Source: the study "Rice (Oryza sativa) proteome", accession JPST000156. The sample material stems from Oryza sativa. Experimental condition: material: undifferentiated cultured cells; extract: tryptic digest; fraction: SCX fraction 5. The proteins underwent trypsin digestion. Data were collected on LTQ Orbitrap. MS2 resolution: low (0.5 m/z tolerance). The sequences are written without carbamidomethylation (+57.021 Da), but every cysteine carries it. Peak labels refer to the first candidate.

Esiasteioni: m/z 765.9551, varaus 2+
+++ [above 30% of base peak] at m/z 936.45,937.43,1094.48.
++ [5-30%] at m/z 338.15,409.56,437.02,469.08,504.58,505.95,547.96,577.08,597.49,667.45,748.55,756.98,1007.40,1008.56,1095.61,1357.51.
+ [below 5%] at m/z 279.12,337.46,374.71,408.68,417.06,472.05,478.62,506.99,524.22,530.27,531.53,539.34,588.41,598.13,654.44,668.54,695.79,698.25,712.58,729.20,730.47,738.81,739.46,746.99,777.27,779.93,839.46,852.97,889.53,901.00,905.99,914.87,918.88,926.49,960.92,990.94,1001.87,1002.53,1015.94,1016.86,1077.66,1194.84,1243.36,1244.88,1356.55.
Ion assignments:
y8 936.45
y8 isotope 937.43
y10 1094.48
y8²⁺ 469.08
y10²⁺ 547.96
y10 isotope 1095.61
b4 437.02
y5 667.45
y9 1007.40
prec-H2O²⁺ 756.98
y9 isotope 1008.56
b3 338.15
y11²⁺ 597.49
y7 839.46
y4 530.27
b13 1356.55
b5 524.22
y5 isotope 668.54
Ranking:
#1 [Gln->pyro-Glu]-QIIVSAPTAHELLR: 0.99
PTMs: cyclisation to pyroglutamate on the N-terminus
Molecular formula: C69H115N19O20
Precursor error: +25.5 ppm
Backbone bonds with an ion: 8 of 13
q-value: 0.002
Protein: Probable cytokinin riboside 5'-monophosphate phosphoribohydrolase LOGL1 (LOGL1, Q8LR50)
Protein positions: 178-191
Neutral mass: 1529.896 Da
Order not shown by the fragments: Q1-I3, T8-A9, E11-L13